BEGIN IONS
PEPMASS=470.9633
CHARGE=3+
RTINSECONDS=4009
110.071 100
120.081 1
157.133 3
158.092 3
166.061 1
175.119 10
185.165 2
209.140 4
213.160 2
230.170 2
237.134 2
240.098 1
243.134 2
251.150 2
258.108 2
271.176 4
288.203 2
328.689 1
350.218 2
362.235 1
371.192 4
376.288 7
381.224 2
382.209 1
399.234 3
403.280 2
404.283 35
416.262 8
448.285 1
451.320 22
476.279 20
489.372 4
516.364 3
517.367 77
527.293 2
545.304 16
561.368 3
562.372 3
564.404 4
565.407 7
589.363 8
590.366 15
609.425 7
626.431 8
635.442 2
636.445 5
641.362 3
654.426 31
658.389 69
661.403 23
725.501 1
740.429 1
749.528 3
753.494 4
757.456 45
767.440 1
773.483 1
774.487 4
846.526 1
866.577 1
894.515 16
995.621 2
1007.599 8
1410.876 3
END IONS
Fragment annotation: y1 +R (175.119); y2 +I (288.203); y3 +Q (416.262); y4 +E (545.304); y5 +L (658.389); y6 +V (757.456); y7 +H (894.515); y8 +L (1007.599); b1 +[+304.2071]-V (404.283); b2 +L (517.367); b3 +H (654.426); b4 +V (753.494); b5 +L (866.577); b6 +E (995.621); y1-NH3 (158.092); y2-NH3 (271.176); y3-NH3 (399.234); y4-H2O (527.293); y5-NH3 (641.362); y6-NH3 (740.429); a1 (376.288); a2 (489.372); a3 (626.431); a4 (725.501); prec (1410.876); int VL-CO (185.165); int HV-CO (209.140); int VL (213.160); int HV (237.134); int EQ-H2O (240.098); int LE (243.134); int LH (251.150); int EQ (258.108); int LHV (350.218); int LEQ (371.192); H immonium (110.071)
Candidates, best first: {"[+304.2071]-VLHVLEQIR": 0.99}
PTMs: a TMTpro tag on the N-terminus | Chemical formula: C58[13C]7H112N16[15N]2O16 | Matched intensity: 77% | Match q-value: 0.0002 | Protein match: APC regulator of WNT signaling pathway 2 (Apc2, A0ABK0LAD0) | Precursor neutral mass: 1409.868 Da

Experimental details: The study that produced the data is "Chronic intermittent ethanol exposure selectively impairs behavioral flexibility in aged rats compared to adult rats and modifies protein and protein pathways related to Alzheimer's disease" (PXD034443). Biological source: Rattus norvegicus. Recorded for this sample: material: hippocampus; time: young adult (8 weeks old at start); tmt mix: ethanol gavage and water gavage rats; fraction: 16. The protease used was trypsin. For these measurements the instrument was Q Exactive HF.